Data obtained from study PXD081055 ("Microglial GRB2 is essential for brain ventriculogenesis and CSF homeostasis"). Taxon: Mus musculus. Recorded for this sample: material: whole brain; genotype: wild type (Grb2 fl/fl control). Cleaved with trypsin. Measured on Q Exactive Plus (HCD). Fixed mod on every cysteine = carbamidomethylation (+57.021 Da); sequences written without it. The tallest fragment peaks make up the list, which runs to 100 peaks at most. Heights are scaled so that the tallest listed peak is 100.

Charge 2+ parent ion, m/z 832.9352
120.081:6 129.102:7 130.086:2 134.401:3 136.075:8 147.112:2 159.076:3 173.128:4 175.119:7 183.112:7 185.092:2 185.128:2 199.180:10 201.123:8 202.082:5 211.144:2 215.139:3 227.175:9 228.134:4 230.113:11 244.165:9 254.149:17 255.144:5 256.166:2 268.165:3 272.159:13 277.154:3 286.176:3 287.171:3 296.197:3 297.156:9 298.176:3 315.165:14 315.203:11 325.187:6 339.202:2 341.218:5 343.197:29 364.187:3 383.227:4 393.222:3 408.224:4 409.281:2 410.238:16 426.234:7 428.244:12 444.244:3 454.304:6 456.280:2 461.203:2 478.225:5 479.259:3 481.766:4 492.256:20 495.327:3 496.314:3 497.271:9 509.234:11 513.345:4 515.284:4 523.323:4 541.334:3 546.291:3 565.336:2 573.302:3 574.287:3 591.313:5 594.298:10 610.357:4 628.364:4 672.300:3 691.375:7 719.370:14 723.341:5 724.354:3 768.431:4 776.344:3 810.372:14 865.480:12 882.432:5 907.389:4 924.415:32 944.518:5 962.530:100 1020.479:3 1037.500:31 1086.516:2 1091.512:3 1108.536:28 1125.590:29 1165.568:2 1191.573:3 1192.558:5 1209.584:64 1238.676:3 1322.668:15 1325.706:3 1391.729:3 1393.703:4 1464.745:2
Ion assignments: y1 at 175.119 | y3 at 393.222 | y5 at 594.298 | y6 at 723.341 | y7 at 810.372 | y8 at 924.415 | y9 at 1037.500 | y10 at 1108.536 | y11 at 1209.584 | y12 at 1322.668 | y13 at 1393.703 | y14 at 1464.745 | b2 at 201.123 | b3 at 272.159 | b4 at 343.197 | b5 at 456.280 | b7 at 628.364 | y8-NH3 at 907.389 | y9-NH3 at 1020.479 | y10-NH3 at 1091.512 | y11-H2O at 1191.573 | y11-NH3 at 1192.558 | y14-NH3 2+ at 724.354 | b2-H2O at 183.112 | b3-H2O at 254.149 | b4-H2O at 325.187 | b7-H2O at 610.357 | a2 at 173.128 | a3 at 244.165 | a4 at 315.203 | internal SA at 159.076 | internal AI at 185.128 | internal NS at 202.082 | internal IT at 215.139 | internal LN at 228.134 | internal SAA at 230.113 | internal AAI at 256.166 | internal AIT-H2O at 268.165 | internal AIT at 286.176 | internal LNS-H2O at 297.156 | internal LNS at 315.165 | imm F at 120.081
Candidate: LSAAITALNSESNFAR, very strong
Modifications: none
Theoretical neutral mass: 1663.8529 Da
Error: +1.7 ppm
Matched intensity: 50%
Bonds covered: 12 of 15
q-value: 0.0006
Protein's organism: Mus musculus
Neutral mass: 1663.856 Da
Peptide ends: one end was not made by the enzyme